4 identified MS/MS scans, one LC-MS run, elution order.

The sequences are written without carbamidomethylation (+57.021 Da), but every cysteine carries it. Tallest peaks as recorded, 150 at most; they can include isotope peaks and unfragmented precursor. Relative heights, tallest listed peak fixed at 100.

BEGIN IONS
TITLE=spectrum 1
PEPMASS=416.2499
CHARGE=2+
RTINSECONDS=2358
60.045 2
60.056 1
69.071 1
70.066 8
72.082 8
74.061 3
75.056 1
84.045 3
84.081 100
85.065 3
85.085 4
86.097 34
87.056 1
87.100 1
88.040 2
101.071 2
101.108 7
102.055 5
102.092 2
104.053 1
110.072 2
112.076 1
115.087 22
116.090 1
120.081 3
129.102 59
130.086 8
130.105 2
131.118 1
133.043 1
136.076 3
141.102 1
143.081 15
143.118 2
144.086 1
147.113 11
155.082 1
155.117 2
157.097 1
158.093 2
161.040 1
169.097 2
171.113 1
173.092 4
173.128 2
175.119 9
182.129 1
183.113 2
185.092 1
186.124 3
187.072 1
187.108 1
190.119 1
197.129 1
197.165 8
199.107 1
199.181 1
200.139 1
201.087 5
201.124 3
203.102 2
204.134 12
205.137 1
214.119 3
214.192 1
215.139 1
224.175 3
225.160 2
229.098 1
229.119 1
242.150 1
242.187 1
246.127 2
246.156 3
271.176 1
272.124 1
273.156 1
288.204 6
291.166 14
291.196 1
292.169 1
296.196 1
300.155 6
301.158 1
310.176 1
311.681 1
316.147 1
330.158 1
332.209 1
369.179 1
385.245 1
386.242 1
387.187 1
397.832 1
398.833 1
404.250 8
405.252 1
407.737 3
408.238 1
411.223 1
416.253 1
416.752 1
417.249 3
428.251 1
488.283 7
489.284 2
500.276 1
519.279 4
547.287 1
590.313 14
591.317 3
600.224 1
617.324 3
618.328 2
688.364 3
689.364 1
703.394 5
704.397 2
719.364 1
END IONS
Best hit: KLADLSGK 0.99
Mods: none
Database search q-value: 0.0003
Peak identities:
m/z 147.113: y1 +K
m/z 204.134: y2 +G
m/z 291.166: y3 +S
m/z 404.250: y4 +L
m/z 519.279: y5 +D
m/z 590.313: y6 +A
m/z 703.394: y7 +L
m/z 242.187: b2 +KL
m/z 428.251: b4 +AD
m/z 129.102: y1-H2O
m/z 130.086: y1-NH3
m/z 186.124: y2-H2O
m/z 187.108: y2-NH3
m/z 273.156: y3-H2O
m/z 386.242: y4-H2O
m/z 224.175: b2-H2O
m/z 225.160: b2-NH3
m/z 296.196: b3-NH3
m/z 411.223: b4-NH3
m/z 101.108: a1
m/z 214.192: a2
m/z 407.737: p-NH3(2+)
m/z 416.253: p(2+)
m/z 300.155: internal LAD
m/z 387.187: internal ADLS
m/z 60.045: imm. S
m/z 84.081: imm. K-NH3
m/z 86.097: imm. L/I
m/z 88.040: imm. D
m/z 85.085: imm. K-NH3 13C
m/z 87.100: imm. L/I 13C
m/z 130.105: y1-H2O 13C
m/z 205.137: y2 13C
m/z 292.169: y3 13C
m/z 301.158: internal LAD 13C
m/z 405.252: y4 13C
m/z 408.238: p-NH3(2+) 13C
m/z 416.752: p(2+) 13C
m/z 591.317: y6 13C
m/z 704.397: y7 13C
Probably mixed in: AAAEAELR, 2+, precursor 415.72. Ions: b2 143.081, y1 175.119, b3 214.119, y2 288.204, y3 417.249, y4 488.283, y5 617.324, y6 688.364

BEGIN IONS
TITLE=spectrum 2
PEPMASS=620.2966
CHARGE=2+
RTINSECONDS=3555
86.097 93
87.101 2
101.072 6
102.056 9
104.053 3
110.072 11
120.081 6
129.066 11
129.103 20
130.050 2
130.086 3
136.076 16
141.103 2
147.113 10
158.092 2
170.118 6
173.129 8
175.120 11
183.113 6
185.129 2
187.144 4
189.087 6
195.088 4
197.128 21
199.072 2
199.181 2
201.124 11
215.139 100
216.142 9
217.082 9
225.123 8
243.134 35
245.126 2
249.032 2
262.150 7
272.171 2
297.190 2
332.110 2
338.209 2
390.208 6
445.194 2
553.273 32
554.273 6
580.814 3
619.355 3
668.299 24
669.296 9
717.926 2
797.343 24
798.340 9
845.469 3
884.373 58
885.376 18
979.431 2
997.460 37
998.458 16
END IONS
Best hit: EILSEDYQSR 0.99
Mods: none
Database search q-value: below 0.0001
Peak identities:
m/z 175.120: y1 +R
m/z 262.150: y2 +S
m/z 390.208: y3 +Q
m/z 553.273: y4 +Y
m/z 668.299: y5 +D
m/z 797.343: y6 +E
m/z 884.373: y7 +S
m/z 997.460: y8 +L
m/z 243.134: b2 +EI
m/z 158.092: y1-NH3
m/z 245.126: y2-NH3
m/z 225.123: b2-H2O
m/z 338.209: b3-H2O
m/z 102.056: a1
m/z 215.139: a2
m/z 173.129: internal LS-CO
m/z 183.113: internal LS-H2O
m/z 189.087: internal SE-CO
m/z 199.072: internal SE-H2O
m/z 201.124: internal LS
m/z 217.082: internal SE
m/z 332.110: internal SED
m/z 445.194: internal LSED
m/z 86.097: imm. L/I
m/z 101.072: imm. Q
m/z 136.076: imm. Y
m/z 87.101: imm. L/I 13C
m/z 216.142: a2 13C
m/z 554.273: y4 13C
m/z 669.296: y5 13C
m/z 798.340: y6 13C
m/z 885.376: y7 13C
m/z 998.458: y8 13C

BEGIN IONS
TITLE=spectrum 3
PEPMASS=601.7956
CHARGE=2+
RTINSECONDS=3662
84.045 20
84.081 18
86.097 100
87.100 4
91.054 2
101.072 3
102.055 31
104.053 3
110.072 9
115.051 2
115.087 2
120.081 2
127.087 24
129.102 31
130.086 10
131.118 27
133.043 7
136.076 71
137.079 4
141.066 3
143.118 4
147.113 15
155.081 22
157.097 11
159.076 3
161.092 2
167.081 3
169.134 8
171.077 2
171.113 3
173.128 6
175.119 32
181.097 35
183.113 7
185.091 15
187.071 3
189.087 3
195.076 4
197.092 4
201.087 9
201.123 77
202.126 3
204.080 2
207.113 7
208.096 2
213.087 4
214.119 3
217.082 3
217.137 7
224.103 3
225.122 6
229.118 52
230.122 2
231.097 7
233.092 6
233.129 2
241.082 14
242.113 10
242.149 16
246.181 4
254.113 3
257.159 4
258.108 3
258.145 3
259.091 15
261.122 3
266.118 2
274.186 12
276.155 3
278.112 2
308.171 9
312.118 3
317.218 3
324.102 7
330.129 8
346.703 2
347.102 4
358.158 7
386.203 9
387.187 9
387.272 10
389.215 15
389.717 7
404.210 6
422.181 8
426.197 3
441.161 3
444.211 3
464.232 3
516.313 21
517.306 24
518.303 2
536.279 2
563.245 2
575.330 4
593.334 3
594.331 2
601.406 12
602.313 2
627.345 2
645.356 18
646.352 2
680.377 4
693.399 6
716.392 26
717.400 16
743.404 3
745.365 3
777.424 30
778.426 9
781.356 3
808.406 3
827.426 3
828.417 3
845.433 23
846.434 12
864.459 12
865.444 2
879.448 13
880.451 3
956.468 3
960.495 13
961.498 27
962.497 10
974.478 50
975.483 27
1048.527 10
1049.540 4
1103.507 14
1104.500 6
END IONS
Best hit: VEEEAEEIVR 0.90
Mods: none
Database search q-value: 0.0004
Peak identities:
m/z 175.119: y1 +R
m/z 274.186: y2 +V
m/z 387.272: y3 +I
m/z 516.313: y4 +E
m/z 645.356: y5 +E
m/z 716.392: y6 +A
m/z 845.433: y7 +E
m/z 974.478: y8 +E
m/z 229.118: b2 +VE
m/z 358.158: b3 +E
m/z 257.159: y2-NH3
m/z 627.345: y5-H2O
m/z 827.426: y7-H2O
m/z 956.468: y8-H2O
m/z 201.123: a2
m/z 312.118: internal EEA-H2O
m/z 330.129: internal EEA
m/z 84.045: imm. E-H2O
m/z 86.097: imm. L/I
m/z 102.055: imm. E
m/z 87.100: imm. L/I 13C
m/z 202.126: a2 13C
m/z 230.122: b2 13C
m/z 717.400: y6 13C
m/z 846.434: y7 13C
m/z 975.483: y8 13C

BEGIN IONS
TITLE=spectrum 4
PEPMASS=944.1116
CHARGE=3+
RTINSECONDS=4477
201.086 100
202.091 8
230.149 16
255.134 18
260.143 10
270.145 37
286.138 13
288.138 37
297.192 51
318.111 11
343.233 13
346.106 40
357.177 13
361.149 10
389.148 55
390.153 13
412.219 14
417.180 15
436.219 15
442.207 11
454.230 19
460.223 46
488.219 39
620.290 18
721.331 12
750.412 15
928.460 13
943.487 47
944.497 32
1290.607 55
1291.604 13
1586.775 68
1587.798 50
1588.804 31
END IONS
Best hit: AEMGVESSPSPATPAKPTEEITKEEGSA 0.90
Mods: none
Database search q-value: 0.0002
Peak identities:
m/z 620.290: y6
m/z 721.331: y7 +T
m/z 1290.607: y12
m/z 1586.775: y15 +PAK
m/z 928.460: y18(2+) +PAT
m/z 201.086: b2 +AE
m/z 389.148: b4 +MG
m/z 488.219: b5 +V
m/z 460.223: a5
m/z 230.149: internal TK
m/z 270.145: internal PAT
m/z 286.138: internal GVE
m/z 288.138: internal MGV
m/z 297.192: internal PAK
m/z 318.111: internal EMG
m/z 343.233: internal ITK
m/z 357.177: internal SPAT
m/z 417.180: internal EMGV
m/z 454.230: internal PSPAT
m/z 202.091: b2 13C
m/z 390.153: b4 13C
m/z 1291.604: y12 13C

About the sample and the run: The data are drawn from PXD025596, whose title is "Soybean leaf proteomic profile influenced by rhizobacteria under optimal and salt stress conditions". The sample was obtained from Glycine max. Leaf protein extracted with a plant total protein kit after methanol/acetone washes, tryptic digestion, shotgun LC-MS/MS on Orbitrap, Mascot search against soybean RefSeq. Conditions of this sample: material: leaf; setting: growth chamber, vermiculite; time: 28 days after planting. Proteins were subjected to digestion with trypsin. The spectra were recorded on Q Exactive HF.